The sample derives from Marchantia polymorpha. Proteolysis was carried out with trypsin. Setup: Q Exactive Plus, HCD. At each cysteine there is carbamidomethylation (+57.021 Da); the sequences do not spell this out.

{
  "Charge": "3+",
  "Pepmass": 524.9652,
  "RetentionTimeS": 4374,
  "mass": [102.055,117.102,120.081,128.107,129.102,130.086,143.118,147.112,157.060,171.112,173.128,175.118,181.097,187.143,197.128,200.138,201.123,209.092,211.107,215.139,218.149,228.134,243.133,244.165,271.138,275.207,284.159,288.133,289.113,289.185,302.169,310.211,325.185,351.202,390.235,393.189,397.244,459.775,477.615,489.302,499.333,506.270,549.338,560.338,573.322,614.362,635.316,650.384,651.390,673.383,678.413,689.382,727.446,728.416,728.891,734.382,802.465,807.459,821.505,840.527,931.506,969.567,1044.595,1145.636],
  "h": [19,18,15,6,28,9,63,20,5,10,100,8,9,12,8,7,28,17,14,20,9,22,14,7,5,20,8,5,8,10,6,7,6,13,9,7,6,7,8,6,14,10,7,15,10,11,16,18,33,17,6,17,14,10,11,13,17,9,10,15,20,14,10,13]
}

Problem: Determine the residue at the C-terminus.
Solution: K (lysine).

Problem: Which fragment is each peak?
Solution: 102.055 (immonium E) | 129.102 (y1-H2O) | 130.086 (y1-NH3) | 147.112 (y1) | 200.138 (a2) | 211.107 (b2-NH3) | 228.134 (b2) | 275.207 (y2) | 284.159 (internal SLT-H2O) | 302.169 (internal SLT) | 390.235 (y3) | 489.302 (y4) | 560.338 (y5) | 573.322 (y10++) | 673.383 (y12++) | 689.382 (y6) | 728.891 (y13-NH3++) | 802.465 (y7) | 931.506 (y8) | 1044.595 (y9) | 1145.636 (y10)

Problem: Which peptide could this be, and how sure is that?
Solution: VQSLTLELEAVDKK
ID confidence: very strong, 99%

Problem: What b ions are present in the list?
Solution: b2.

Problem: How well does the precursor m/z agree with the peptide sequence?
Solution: The computed m/z is 524.9663; the error is therefore -2.1 ppm.

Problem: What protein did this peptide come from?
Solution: BAG domain-containing protein (AXG93_2153s1040, A0A176WH34), residues 197 to 210.

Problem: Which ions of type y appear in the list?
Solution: y1, y2, y3, y4, y5, y6, y7, y8, y9, y10 and y12.